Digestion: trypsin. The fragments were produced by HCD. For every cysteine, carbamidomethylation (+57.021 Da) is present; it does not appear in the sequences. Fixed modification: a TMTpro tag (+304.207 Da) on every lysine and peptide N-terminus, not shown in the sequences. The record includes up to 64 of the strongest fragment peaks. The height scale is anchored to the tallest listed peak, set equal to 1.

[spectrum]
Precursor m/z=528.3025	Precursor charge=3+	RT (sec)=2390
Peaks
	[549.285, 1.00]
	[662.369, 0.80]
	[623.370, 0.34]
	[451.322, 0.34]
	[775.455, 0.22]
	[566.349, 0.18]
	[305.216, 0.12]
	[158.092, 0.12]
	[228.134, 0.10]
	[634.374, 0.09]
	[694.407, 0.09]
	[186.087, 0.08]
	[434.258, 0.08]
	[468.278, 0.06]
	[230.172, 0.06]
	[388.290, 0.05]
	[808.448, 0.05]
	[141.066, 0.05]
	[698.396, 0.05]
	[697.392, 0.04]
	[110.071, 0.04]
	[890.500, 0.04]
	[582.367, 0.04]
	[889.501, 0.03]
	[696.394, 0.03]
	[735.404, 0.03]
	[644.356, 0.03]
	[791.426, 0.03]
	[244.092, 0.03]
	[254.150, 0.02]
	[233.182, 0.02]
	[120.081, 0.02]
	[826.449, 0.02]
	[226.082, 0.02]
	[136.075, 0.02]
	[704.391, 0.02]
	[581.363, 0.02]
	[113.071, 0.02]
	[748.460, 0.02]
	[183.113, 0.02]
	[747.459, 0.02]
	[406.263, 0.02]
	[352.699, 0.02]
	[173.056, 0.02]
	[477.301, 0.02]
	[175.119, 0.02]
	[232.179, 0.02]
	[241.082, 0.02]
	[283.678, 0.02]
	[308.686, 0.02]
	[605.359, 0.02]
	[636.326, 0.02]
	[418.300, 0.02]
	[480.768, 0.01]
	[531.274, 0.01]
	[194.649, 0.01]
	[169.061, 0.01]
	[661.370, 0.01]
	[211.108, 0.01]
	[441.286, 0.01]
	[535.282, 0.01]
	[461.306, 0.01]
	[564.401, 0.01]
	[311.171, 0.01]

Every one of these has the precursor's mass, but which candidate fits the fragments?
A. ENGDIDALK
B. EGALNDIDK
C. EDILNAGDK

Choice C, EDILNAGDK. The b and y ions that match come to 3 for A, 4 for B and 11 for C.

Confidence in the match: 0.99
Marked peaks:
158.092,internal NA-CO
173.056,internal GD
186.087,internal NA
228.134,internal LN
244.092,internal AGD
283.678,y2^2
305.216,intact tag
406.263,a1
434.258,b1
451.322,y1
531.274,b2-H2O
549.285,b2
566.349,y2
605.359,y3-H2O
623.370,y3
634.374,a3
644.356,b3-H2O
662.369,b3
694.407,y4
747.459,a4
775.455,b4
791.426,y5-NH3
808.448,y5
889.501,b5